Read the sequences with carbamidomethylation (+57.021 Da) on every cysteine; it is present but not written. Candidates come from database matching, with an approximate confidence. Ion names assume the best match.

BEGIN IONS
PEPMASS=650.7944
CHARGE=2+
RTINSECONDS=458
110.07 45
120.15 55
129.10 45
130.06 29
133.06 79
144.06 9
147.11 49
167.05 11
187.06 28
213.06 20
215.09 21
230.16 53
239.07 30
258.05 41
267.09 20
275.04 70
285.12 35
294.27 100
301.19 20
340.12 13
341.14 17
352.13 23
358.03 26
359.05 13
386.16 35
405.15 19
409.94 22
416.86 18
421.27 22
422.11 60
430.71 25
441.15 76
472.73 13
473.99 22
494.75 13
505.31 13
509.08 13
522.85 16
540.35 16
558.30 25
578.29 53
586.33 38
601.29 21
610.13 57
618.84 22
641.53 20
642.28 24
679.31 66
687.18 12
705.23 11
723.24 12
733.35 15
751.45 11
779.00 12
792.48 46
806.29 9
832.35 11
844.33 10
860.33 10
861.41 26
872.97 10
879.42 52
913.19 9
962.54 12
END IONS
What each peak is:
| m/z | ion |
|---|---|
| 147.11 | y1 +K |
| 294.27 | y2 +F |
| 441.15 | y3 +F |
| 578.29 | y4 +H |
| 679.31 | y5 +T |
| 792.48 | y6 +L |
| 879.42 | y7 +S |
| 275.04 | b2 +CN |
| 422.11 | b3 +M[Oxidation] |
| 509.08 | b4 +S |
| 723.24 | b6 +LT |
| 860.33 | b7 +H |
| 129.10 | y1-H2O |
| 861.41 | y7-H2O |
| 258.05 | b2-NH3 |
| 405.15 | b3-NH3 |
| 705.23 | b6-H2O |
| 133.06 | a1 |
| 832.35 | a7 |
| 110.07 | imm H |
| 120.15 | imm F |
Assignment: CNM[Oxidation]SLTHFFK
Certainty: secure
Other candidates: -
Molecular formula: C57H85N15O16S2 | Theoretical neutral mass: 1299.5740 Da | Mass error: +0.2 ppm | Intensity explained: 51% | Bond coverage: 8 of 9 | Order not shown by the fragments: C1-N2

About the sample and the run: The proteins had been digested by trypsin. The measurements were made on Orbitrap Fusion Lumos. Expect fragment mass errors of up to 0.5 m/z.